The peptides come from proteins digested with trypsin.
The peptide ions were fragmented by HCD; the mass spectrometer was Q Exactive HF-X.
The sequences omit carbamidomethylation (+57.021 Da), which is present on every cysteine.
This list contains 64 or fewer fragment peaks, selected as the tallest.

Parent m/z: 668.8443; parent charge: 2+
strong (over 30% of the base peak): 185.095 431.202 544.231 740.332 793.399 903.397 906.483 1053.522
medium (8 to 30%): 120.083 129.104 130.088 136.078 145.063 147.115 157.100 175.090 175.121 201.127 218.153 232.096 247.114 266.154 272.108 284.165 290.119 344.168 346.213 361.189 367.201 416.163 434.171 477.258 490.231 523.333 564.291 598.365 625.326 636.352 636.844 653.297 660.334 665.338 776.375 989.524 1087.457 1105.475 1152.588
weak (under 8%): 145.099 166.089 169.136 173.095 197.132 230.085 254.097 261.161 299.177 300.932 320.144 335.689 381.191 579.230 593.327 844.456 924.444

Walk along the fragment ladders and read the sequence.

Precursor m/z 668.8443, charge 2+, neutral mass 1335.674 Da.

In the y series, reading runs from the C-terminus and begins at water plus a proton (19.018):
y1 147.115: +128.097 = K
y2 218.153: +71.038 = A
y 346.213: +128.060 = a gap (could be Q, or A + G, in either order)
y 477.258: +131.045 = M
y 564.291: +87.033 = S
y 665.338: +101.047 = T
y 793.399: +128.061 = Q
y 906.483: +113.084 = L/I
y 1053.522: +147.039 = M(+15.99)
y 1152.588: +99.066 = V
Delta mass, final y ion to intact peptide (MH+): 184.09 = a gap (could be P + S, in either order)

For the b series, read from the N-terminus and start from a proton (1.007):
b2 185.095: +184.088 = a gap (could be P + S, in either order)
b3 284.165: +99.070 = V
b4 431.202: +147.037 = M(+15.99)

Sequence with mass gaps: [184.088]VM[+15.9949]LQTSM[128.060]AK. Leu and Ile weigh the same, so both are written L.

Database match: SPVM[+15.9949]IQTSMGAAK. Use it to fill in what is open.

The gap of 184.088 is SP, calculated 184.085.
The gap of 128.060 is GA, calculated 128.059.
The peptide's calculated mass is 1335.653 Da.

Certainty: 99%
Annotated peaks: y1-H2O at 129.10 | y1-NH3 at 130.09 | y1 at 147.12 | a2 at 157.10 | b2 at 185.10 | y2-NH3 at 201.13 | y2 at 218.15 | b3-H2O at 266.15 | b3 at 284.17 | int. PVM[+15.9949] at 344.17 | y4 at 346.21 | b4-CH4SO at 367.20 | b4 at 431.20 | y5 at 477.26 | y6 at 564.29 | y12-CH4SO²⁺ at 593.33 | y12²⁺ at 625.33 | precursor-CH4SO²⁺ at 636.84 | precursor-NH3²⁺ at 660.33 | y7 at 665.34 | y8-NH3 at 776.38 | y8 at 793.40 | y9 at 906.48 | y10-CH4SO at 989.52 | y10 at 1053.52 | y11 at 1152.59